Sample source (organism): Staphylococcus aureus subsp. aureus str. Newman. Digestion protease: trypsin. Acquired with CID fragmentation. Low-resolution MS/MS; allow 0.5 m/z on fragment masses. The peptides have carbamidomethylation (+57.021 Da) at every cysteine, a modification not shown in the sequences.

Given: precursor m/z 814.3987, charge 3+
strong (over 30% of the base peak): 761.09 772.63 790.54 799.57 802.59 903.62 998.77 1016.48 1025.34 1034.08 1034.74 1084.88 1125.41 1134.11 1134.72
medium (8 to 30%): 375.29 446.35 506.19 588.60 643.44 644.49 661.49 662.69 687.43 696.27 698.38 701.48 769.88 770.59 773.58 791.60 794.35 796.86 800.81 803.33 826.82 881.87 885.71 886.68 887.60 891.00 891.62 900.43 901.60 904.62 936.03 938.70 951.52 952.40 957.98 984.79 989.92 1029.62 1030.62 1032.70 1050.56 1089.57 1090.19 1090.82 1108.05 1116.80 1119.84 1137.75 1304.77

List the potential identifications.
DERDALVTEFQSFLENTATVR (fairly high, 90%)

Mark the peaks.
y3 375.29 | y4 446.35 | y6-H2O 643.44 | y6-H2O 13C 644.49 | y6 661.49 | b12-H2O 2+ 687.43 | b13-H2O 2+ 761.09 | b13 2+ 769.88 | y7 790.54 | y7 13C 791.60 | b7 799.57 | b14 2+ 826.82 | b15 2+ 891.00 | y8 903.62 | y8 13C 904.62 | b17 2+ 998.77 | b18-H2O 2+ 1025.34 | b9 1029.62 | b18 2+ 1034.08 | y9 1050.56 | b19 2+ 1084.88 | b20 2+ 1134.11 | y10 1137.75 | b11 1304.77

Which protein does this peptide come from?
Coproheme decarboxylase (chdC, A6QEP0), residues 31 to 51.